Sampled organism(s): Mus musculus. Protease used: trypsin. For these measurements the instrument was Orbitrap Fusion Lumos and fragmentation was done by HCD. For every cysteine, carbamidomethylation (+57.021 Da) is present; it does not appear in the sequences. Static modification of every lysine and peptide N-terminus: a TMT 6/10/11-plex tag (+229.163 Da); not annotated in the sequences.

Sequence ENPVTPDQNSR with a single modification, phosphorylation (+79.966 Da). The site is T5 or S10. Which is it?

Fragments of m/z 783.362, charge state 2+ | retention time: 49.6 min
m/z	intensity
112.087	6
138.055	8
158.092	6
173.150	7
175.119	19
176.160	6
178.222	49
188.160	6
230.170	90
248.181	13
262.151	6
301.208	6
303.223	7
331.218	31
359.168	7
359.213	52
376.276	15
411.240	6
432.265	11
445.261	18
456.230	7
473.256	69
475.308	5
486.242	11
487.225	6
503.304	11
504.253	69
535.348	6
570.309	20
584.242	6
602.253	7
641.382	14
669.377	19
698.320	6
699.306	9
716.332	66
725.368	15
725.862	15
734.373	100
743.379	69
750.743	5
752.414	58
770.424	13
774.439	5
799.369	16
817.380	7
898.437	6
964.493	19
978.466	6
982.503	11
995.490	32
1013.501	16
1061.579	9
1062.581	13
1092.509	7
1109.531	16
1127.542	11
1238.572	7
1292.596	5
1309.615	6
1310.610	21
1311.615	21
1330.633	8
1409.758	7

So it is T5: ENPVT[Phospho]PDQNSR. There is a fit between y2 at 262.151, y4 at 504.253 and y6 at 716.332 and T5, and none between y2 at 262.151, y4 at 504.253 and y6 at 716.332 and S10.

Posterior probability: 99%
Fragment ions: immonium R-NH3 112.087, y1-NH3 158.092, y1 175.119, cleaved tag 230.170, y2 262.151, a1 331.218, y3-NH3 359.168, b1 359.213, a2 445.261, b2-NH3 456.230, b2 473.256, y4-H2O 486.242, y4-NH3 487.225, y4 504.253, b3 570.309, y5-NH3 602.253, a4 641.382, b4 669.377, y6-H2O 698.320, y6-NH3 699.306, y6 716.332, prec-H3PO4++ 734.373, b5-H3PO4 752.414, y7-H3PO4 799.369, y8-H3PO4 898.437, b7-H3PO4 964.493, y9-H3PO4 995.490, y10-H3PO4 1109.531